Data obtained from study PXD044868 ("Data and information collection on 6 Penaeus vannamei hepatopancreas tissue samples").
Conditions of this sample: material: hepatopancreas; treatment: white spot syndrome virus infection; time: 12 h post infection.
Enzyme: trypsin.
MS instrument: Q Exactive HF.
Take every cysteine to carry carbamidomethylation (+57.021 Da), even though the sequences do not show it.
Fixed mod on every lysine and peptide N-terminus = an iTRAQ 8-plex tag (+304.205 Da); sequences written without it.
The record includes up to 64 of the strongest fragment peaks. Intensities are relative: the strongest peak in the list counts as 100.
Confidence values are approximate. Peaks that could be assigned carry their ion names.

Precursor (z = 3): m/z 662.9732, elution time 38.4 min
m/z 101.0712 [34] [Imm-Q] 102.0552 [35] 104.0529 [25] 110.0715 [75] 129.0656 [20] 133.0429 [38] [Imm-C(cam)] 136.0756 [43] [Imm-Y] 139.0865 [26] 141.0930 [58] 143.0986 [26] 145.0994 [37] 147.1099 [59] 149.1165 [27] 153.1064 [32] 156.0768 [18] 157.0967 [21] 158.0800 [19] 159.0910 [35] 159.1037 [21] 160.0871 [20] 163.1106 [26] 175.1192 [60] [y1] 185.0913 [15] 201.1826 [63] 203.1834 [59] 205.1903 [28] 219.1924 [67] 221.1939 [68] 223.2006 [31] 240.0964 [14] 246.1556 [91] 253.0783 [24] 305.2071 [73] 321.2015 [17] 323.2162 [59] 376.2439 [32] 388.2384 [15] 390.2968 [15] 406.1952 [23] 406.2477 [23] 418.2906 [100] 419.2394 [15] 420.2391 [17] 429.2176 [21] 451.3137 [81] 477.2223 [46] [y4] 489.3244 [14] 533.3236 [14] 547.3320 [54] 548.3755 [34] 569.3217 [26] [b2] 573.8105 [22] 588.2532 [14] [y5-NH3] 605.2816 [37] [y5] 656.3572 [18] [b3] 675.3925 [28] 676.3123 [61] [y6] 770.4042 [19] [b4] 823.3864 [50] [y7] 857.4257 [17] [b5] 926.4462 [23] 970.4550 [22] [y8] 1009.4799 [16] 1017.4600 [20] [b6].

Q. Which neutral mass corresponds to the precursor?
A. 1985.898 Da, which is the difference m/z − 1.00728 multiplied by 3.

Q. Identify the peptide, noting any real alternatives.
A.
1. TYSNSCFFAQAACR: 99%

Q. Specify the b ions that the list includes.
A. b2, b3, b4, b5 and b6.

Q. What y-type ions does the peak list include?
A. y1, y4, y5, y6, y7 and y8.